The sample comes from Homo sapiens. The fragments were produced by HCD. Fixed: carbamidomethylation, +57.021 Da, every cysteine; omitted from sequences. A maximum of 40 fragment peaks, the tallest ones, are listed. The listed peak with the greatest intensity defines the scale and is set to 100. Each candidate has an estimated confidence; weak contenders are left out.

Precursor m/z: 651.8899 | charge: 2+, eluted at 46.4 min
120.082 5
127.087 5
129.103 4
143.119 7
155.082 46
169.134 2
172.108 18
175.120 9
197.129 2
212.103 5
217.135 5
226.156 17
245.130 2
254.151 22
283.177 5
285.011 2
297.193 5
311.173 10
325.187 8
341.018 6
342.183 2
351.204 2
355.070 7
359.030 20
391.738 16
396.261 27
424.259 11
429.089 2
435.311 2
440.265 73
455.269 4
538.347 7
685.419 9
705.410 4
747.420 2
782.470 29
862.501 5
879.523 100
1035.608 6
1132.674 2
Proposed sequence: GLPGVPPFLLHR (prob. 0.99)
Monoisotopic mass: 1301.7608 Da
Precursor error: +3.4 ppm
Intensity explained: 81%
Source protein: Putative hydrolase DDAH2 (DDAH2, O95865)
Taxon: Homo sapiens
Assigned peaks: [(175.120, "y1"), (538.347, "y4"), (685.419, "y5"), (782.470, "y6"), (391.738, "y6 2+"), (879.523, "y7"), (440.265, "y7 2+"), (1035.608, "y9"), (1132.674, "y10"), (325.187, "b4"), (424.259, "b5"), (862.501, "y7-NH3"), (747.420, "b8-H2O"), (143.119, "a2"), (297.193, "a4"), (396.261, "a5"), (127.087, "int(PG-CO)"), (155.082, "int(PG)"), (169.134, "int(VP-CO)"), (197.129, "int(VP)"), (217.135, "int(PF-CO)"), (245.130, "int(PF)"), (254.151, "int(PGV)"), (342.183, "int(PPF)"), (351.204, "int(PGVP)"), (455.269, "int(PPFL)"), (705.410, "int(PPFLLH)"), (120.082, "imm(F)")]